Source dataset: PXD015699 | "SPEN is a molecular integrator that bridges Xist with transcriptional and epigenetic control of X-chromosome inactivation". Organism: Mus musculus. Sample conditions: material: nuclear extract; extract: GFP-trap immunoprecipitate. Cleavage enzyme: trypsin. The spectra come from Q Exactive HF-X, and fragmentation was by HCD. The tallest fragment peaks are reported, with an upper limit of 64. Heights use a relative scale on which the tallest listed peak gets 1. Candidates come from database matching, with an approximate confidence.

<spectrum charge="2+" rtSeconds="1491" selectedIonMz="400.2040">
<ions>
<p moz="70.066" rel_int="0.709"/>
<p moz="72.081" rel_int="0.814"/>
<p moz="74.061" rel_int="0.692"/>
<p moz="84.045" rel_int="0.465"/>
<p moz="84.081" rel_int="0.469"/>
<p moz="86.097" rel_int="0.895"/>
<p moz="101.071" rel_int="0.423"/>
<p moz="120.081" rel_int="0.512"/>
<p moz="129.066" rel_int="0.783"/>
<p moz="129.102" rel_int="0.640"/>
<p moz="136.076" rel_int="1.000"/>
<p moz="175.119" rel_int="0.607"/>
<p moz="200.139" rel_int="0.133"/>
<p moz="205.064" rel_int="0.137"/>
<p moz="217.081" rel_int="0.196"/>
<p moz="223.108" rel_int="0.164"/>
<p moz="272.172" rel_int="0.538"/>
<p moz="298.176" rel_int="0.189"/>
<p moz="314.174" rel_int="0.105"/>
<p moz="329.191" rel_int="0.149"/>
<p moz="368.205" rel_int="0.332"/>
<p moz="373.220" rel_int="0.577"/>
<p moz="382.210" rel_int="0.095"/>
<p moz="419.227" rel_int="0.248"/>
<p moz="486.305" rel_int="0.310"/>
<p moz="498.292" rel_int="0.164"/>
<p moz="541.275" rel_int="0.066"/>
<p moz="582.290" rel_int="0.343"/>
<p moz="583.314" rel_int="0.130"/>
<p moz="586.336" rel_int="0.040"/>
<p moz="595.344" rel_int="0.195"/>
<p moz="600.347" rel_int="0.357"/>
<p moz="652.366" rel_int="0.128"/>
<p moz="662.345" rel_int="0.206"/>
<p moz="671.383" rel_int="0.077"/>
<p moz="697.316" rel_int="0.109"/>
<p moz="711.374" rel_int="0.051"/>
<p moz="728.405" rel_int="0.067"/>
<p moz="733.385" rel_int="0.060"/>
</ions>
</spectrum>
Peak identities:
314.17  y2 +ER[+10.0083]
498.29  y4 +AI
595.34  y5 +P
298.18  y5²⁺
652.37  y6 +G
205.06  b2 +M[+15.9949]G
368.21  prec-CH4SO²⁺
70.07  P immonium
84.05  E-H2O immonium
86.10  L/I immonium
Peptide matches:
1) M[+15.9949]GPAIER[+10.0083] | 70%
Observed mass: 798.393 Da